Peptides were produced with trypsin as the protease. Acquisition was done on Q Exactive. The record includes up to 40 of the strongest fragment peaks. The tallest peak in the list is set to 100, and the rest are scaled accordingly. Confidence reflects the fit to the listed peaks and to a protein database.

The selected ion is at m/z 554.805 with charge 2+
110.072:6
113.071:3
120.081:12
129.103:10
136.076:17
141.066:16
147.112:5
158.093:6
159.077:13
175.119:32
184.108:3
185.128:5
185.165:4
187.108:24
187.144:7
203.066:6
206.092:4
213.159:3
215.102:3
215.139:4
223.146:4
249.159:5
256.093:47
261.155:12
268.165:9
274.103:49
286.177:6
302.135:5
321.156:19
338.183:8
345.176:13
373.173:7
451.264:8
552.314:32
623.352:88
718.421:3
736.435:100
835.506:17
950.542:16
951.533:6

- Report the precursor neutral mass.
  1107.595 Da, the result of (m/z minus 1.00728) times 2.

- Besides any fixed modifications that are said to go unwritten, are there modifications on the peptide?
  None.

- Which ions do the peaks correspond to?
  y6+ (736.44), y5+ (623.35), b3+ (274.10), b3-H2O+ (256.09), y1+ (175.12), y4+ (552.31), int(DV-CO) (187.11), y2-NH3+ (321.16), y7+ (835.51), imm(Y) (136.08), b2-H2O+ (141.07), a4+ (345.18), b2+ (159.08), int(LAT-H2O) (268.17), y2+ (338.18), y3+ (451.26), b4+ (373.17), int(TL-CO) (187.14), int(SD) (203.07), y1-NH3+ (158.09), int(LAT) (286.18), int(LA) (185.13), int(SDV) (302.14), int(VL-CO) (185.17), int(TL) (215.14), int(VL) (213.16), int(DV) (215.10), y6-H2O+ (718.42)

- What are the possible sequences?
  ASDVLATLYR (very high)

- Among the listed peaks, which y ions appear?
  y1, y2, y3, y4, y5, y6 and y7.

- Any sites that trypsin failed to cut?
  None present.

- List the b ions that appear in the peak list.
  b2, b3 and b4.

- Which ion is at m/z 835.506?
  m/z 835.506 is identified as y7+, representing the last 7 residues (VLATLYR), charge 1+.